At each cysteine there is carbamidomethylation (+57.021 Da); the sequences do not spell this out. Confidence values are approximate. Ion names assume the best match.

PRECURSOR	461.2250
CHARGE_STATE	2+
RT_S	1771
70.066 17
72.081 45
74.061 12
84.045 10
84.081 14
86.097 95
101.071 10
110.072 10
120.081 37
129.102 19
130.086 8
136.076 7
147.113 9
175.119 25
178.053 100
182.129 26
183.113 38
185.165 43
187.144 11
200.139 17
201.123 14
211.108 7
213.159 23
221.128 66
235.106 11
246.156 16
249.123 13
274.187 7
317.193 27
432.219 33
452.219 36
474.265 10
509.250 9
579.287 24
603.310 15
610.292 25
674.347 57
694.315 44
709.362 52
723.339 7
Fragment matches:
- Imm-V, 72.081
- y6, 694.315
- Imm-F, 120.081
- parent-H2O^2, 452.219
- y4, 432.219
- y3, 317.193
- y1, 175.119
- y5, 579.287
- a2, 200.139
- y2, 246.156
- Imm-Q-NH3, 84.045
- a1, 101.071
- b2-NH3, 211.108
Sequences that fit:
1. QVDFDAAR	99%
Molecular formula: C39H60N12O14; Bond coverage: 6 of 7; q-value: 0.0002; Source protein: NAD(P)(+) transhydrogenase (Si-specific) (RAM_13715, A0A9R0U825); Position in protein: 162-169; Organism: Amycolatopsis mediterranei; Observed mass: 920.435 Da; Order not fixed by the main ion series: Q1-V2

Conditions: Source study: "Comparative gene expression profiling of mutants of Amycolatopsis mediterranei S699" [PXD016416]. The sample material stems from Amycolatopsis mediterranei S699. Sample conditions: material: cells. Digestion enzyme: trypsin. These spectra were measured on Q Exactive.